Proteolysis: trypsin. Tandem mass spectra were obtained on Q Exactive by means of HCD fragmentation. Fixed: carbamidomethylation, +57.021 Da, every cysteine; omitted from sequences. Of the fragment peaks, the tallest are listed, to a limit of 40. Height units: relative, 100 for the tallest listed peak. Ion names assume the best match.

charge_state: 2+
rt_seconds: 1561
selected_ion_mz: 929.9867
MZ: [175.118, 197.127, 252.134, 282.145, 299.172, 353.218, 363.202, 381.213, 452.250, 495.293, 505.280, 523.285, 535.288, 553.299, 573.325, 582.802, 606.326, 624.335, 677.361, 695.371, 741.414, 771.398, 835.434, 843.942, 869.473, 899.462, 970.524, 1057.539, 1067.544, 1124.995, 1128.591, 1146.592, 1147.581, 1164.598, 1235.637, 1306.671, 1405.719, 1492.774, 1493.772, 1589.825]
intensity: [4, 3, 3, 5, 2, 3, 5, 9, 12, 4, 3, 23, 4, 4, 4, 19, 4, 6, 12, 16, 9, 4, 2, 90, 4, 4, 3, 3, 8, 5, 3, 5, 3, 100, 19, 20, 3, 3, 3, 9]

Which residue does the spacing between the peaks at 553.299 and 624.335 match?
Subtraction gives 71.036, which matches the residue mass of alanine (A) (71.037).

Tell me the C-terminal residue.
Arginine [R].

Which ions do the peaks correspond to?
175.118 is y(1) | 252.134 is b(3)-H2O | 282.145 is PPS internal | 381.213 is PPSV internal | 452.250 is PPSVA internal | 523.285 is PPSVAA internal | 535.288 is b(6)-H2O | 553.299 is b(6) | 582.802 is y(12)++ | 606.326 is b(7)-H2O | 624.335 is b(7) | 677.361 is b(8)-H2O | 695.371 is b(8) | 771.398 is y(7) | 835.434 is y(18)-NH3++ | 843.942 is y(18)++ | 899.462 is y(9) | 1067.544 is y(11) | 1146.592 is y(12)-H2O | 1147.581 is y(12)-NH3 | 1164.598 is y(12) | 1235.637 is y(13) | 1306.671 is y(14) | 1492.774 is y(16) | 1493.772 is y(16) 13C | 1589.825 is y(17)

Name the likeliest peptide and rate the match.
ATPPSVAAPPAGAPEVAAER, 99%

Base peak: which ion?
The ion at m/z 1164.598 is y(12), corresponding to the last 12 residues (PPAGAPEVAAER), charge 1+.

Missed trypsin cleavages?
It has none.